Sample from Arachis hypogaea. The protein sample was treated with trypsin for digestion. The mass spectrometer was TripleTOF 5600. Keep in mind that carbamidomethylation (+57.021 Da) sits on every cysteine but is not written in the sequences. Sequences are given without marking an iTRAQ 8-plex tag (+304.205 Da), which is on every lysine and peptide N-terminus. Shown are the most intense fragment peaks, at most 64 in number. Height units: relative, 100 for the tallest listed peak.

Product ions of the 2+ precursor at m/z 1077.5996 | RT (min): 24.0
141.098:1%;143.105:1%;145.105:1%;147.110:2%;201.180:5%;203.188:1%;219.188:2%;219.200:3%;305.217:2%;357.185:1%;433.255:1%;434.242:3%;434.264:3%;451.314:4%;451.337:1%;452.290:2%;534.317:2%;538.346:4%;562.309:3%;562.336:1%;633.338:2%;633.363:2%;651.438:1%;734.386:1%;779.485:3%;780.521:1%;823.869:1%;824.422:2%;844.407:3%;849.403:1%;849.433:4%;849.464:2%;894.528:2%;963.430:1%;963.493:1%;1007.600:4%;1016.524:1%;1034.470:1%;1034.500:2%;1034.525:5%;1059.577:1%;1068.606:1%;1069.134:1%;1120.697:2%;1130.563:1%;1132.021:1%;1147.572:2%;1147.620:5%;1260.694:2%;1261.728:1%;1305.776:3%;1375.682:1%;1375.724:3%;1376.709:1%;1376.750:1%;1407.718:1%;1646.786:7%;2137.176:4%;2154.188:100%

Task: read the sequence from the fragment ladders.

The neutral mass calculated from the precursor m/z 1077.5996 and charge 2+ is 2153.185 Da.

From the C-terminus, the y series, with water plus one proton (19.018) as its origin:
y1 451.314: +432.296 = K(+304.21)
y2 538.346: +87.032 = S
y3 651.438: +113.092 = L/I
y4 779.485: +128.047 = Q
y5 894.528: +115.043 = D
y6 1007.600: +113.072 = L/I
y7 1120.697: +113.097 = L/I
y9 1305.776: +185.079 = perhaps A + N, or G + Q (order unknown)
From the final y ion to the whole peptide (MH+): 848.42 = a gap, not read here

Start at 1.007 (a proton) and follow the b series from the N-terminus:
b1 434.264: +433.257 = E with the terminal +304.21
b2 562.309: +128.045 = Q
b3 633.363: +71.054 = A
b5 849.433: +216.070 = perhaps D + T, or E + S (order unknown)
b7 1034.500: +185.067 = perhaps A + N, or G + Q (order unknown)
b8 1147.572: +113.072 = L/I
b10 1375.682: +228.110 = perhaps D + L/I, or E + V, or M + P (order unknown)

Putting the steps together: EQA[216.070 Da][185.067 Da]LLDQLSK. This is not a full sequence. Mass does not tell L from I, so L stands for either.

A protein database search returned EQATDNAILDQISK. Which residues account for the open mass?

- TD: calculated 216.075, observed 216.070
- NA: calculated 185.080, observed 185.067
The whole peptide comes to 2153.179 Da, against 2153.185 measured.

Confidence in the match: near certain
Peak labels: y1 (451.314), y2 (538.346), y3 (651.438), y4 (779.485), y5 (894.528), y6 (1007.600), y7 (1120.697), y9 (1305.776), b1 (434.264), b2 (562.309), b3 (633.363), b4 (734.386), b5 (849.433), b7 (1034.500), b8 (1147.572), b9 (1260.694), b10 (1375.682), b8-NH3 (1130.563), a2 (534.317), parent-H2O(2+) (1068.606), parent (2154.188)